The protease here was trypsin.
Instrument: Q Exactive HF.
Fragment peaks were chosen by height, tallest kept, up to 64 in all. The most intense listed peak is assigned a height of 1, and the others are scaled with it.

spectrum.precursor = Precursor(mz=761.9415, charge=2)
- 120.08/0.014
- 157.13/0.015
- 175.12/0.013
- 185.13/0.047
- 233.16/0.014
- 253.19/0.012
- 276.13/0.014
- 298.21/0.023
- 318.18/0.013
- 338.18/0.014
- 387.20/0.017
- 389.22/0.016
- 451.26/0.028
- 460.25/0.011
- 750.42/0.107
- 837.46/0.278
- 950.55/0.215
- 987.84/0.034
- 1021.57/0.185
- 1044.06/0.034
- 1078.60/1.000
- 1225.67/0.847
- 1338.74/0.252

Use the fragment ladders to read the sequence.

The precursor is at m/z 761.9415, its charge is 2+, and its neutral mass is 1521.868 Da.

y ions: C-terminus first, starting mass water plus a proton (19.018):
y1 175.12: +156.10 = R
y2 338.18: +163.06 = Y
y3 451.26: +113.08 = L/I
y5 750.42: +299.16 = a gap that fits L/I + W (order open)
y6 837.46: +87.04 = S
y7 950.55: +113.09 = L/I
y8 1021.57: +71.02 = A
y9 1078.60: +57.03 = G
y10 1225.67: +147.07 = F
y11 1338.74: +113.07 = L/I
From the final y ion to the whole peptide (MH+): 184.14 = a gap that fits A + L/I (order open)

With a proton (1.007) as the starting point, the b ladder from the N-terminus reads:
b2 185.13: +184.12 = a gap that fits A + L/I (order open)
b3 298.21: +113.08 = L/I

The steps fix (184.12 Da)LFGALS(299.16 Da)LYR, where a mass stands for residues that they leave open. Each L may be isoleucine.

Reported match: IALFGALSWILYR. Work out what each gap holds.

184.12 Da is IA, whose residues add up to 184.121.
299.16 Da is WI, whose residues add up to 299.163.
Whole peptide: calculated 1521.871 Da, measured 1521.868.

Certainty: very high
Peak annotations: [(175.12, "y1"), (338.18, "y2"), (451.26, "y3"), (750.42, "y5"), (837.46, "y6"), (950.55, "y7"), (1021.57, "y8"), (1078.60, "y9"), (1225.67, "y10"), (1338.74, "y11"), (185.13, "b2"), (298.21, "b3"), (157.13, "a2"), (276.13, "int FGA"), (318.18, "int LFG"), (387.20, "int LSW"), (389.22, "int ALFG"), (120.08, "F immonium")]